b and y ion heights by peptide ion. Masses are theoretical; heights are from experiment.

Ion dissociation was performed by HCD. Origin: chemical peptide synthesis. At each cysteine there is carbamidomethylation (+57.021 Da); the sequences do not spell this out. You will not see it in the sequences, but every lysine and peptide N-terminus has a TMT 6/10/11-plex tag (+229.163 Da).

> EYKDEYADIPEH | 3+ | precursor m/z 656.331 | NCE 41
```text
736.869|100 <b8 2+>
156.077|69 <y1>
497.784|24 <b4 2+>
562.305|22 <b5 2+>
643.837|14 <b6 2+>
679.356|12 <b7 2+>
382.172|9 <y3>
359.213|6 <b1>
1472.731|6 <b8>
285.119|4 <y2>
440.271|3 <b3 2+>
522.276|3 <b2>
793.411|3 <b9 2+>
495.256|2 <y4>
994.561|2 <b4>
1123.604|2 <b5>
```

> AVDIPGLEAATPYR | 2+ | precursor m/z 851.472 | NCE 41
```text
515.303|100 <b3>
1074.558|30 <y10>
301.207|26 <b1>
1187.642|25 <y11>
628.387|24 <b4>
678.357|14 <y6>
175.119|13 <y1>
400.276|11 <b2>
435.235|11 <y3>
782.461|11 <b6>
1302.669|5 <y12>
977.505|4 <y9>
1024.588|4 <b8>
1401.737|4 <y13>
536.283|3 <y4>
607.320|3 <y5>
895.545|3 <b7>
807.400|2 <y7>
1095.625|2 <b9>
```

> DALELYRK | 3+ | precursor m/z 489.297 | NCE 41
```text
658.361|100 <b4>
416.234|63 <b2>
529.318|62 <b3>
376.276|48 <y1>
404.766|34 <y4 2+>
561.348|33 <y7 2+>
345.197|30 <b1>
771.445|25 <b5>
545.808|5 <b7 2+>
934.508|5 <b6>
348.224|4 <y3 2+>
525.829|4 <y6 2+>
266.692|3 <y2 2+>
469.287|3 <y5 2+>
```

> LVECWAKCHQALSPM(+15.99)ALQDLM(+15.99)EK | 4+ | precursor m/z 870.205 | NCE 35
```text
376.276|100 <y1>
652.354|99 <y3>
505.318|87 <y2>
978.023|82 <b12 2+>
1021.539|78 <b13 2+>
762.725|63 <b15 3+>
880.465|63 <y5>
1008.523|60 <y6>
885.963|56 <b10 2+>
614.657|55 <b11 3+>
590.978|53 <b10 3+>
681.362|53 <b13 3+>
921.481|53 <b11 2+>
821.934|49 <b9 2+>
765.438|47 <y4>
786.404|38 <b16 3+>
753.404|36 <b8 2+>
713.713|22 <b14 3+>
673.389|20 <b7 2+>
905.127|20 <b19 3+>
917.475|20 <b5>
343.254|19 <b1>
571.365|18 <b3>
854.447|16 <y13 2+>
1121.607|16 <y7>
442.323|15 <b2>
830.769|14 <y17 3+>
718.870|13 <y10 2+>
326.681|11 <y3 2+>
```